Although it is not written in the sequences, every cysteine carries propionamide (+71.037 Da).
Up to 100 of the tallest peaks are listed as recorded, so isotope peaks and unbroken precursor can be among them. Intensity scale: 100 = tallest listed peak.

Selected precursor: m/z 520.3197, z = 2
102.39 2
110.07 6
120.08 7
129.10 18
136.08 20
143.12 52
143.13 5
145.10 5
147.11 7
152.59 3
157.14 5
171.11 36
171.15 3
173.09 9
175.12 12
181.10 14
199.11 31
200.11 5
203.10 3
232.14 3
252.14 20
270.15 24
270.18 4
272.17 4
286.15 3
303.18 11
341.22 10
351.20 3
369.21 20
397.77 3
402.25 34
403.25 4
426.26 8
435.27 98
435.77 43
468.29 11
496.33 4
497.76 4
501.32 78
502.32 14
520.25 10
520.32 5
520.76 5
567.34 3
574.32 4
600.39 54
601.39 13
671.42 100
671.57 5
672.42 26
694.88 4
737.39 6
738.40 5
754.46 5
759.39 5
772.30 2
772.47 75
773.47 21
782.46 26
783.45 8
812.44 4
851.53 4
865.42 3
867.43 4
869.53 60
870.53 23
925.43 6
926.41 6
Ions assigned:
175.12  y(1)
232.14  y(2)
303.18  y(3)
402.25  y(4)
501.32  y(5)
600.39  y(6)
671.42  y(7)
772.47  y(8)
869.53  y(9)
435.27  y(9)(2+)
171.11  b(2)
369.21  b(4)
286.15  y(3)-17
754.46  y(8)-18
426.26  y(9)-18(2+)
351.20  b(4)-18
143.12  a(2)
341.22  a(4)
520.32  parent(2+)
145.10  internal-TA-28
173.09  internal-TA
181.10  internal-PT-18
199.11  internal-PT
252.14  internal-PTA-18
270.15  internal-PTA
468.29  internal-PTAVV
200.11  internal-PT 13C
403.25  y(4) 13C
435.77  y(9)(2+) 13C
502.32  y(5) 13C
601.39  y(6) 13C
672.42  y(7) 13C
773.47  y(8) 13C
870.53  y(9) 13C
Peptide: GLPTAVVVAGR, probability 99%
Formula: C46H82N14O13
Precursor mass error: +6.0 ppm
Bond coverage: 9 of 10
Protein: Glycerol-3-phosphate dehydrogenase [NAD(P)+] (gpsA, A0A6N7INK3)
Location: 147-157

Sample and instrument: Sample source (organism): Desulfofundulus sp. TPOSR. Conditions of this sample: strain: TPOSR (DSM 110707); genome: GCF_011393055.1; material: cells; treatment: lactate (20 mM) as electron donor; time: mid-exponential phase. The protein sample was treated with trypsin for digestion. Tandem mass spectra were obtained on Orbitrap Exploris 480 by means of HCD fragmentation.